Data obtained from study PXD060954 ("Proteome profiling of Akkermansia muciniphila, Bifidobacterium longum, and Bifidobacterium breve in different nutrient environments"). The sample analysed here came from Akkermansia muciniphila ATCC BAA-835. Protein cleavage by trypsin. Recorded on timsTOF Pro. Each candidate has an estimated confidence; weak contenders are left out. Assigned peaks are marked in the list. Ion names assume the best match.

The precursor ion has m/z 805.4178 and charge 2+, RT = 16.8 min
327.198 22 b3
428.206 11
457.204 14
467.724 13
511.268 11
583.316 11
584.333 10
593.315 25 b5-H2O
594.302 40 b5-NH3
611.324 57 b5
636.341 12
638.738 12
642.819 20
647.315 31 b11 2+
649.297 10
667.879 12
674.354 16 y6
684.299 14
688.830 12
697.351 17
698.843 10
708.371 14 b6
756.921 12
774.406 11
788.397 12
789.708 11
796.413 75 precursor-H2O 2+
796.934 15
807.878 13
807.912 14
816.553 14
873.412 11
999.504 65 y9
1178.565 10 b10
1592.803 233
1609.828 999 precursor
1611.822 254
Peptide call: QVVFHPEVNQDVAK
ID confidence: 0.85
Not ruled out: none close
Calculated mass: 1608.8260 Da
Share of listed intensity explained: 63%
Cleavages seen: 6 of 13
Protein: Aspartate--tRNA(Asp/Asn) ligase (aspS, B2UKU7)
Location: 49-62
Organism: Akkermansia muciniphila
Measured neutral mass: 1608.821 Da
Order not fixed by the main ion series: Q1-V3, F4-H5, E7-V8, N9-Q10, V12-K14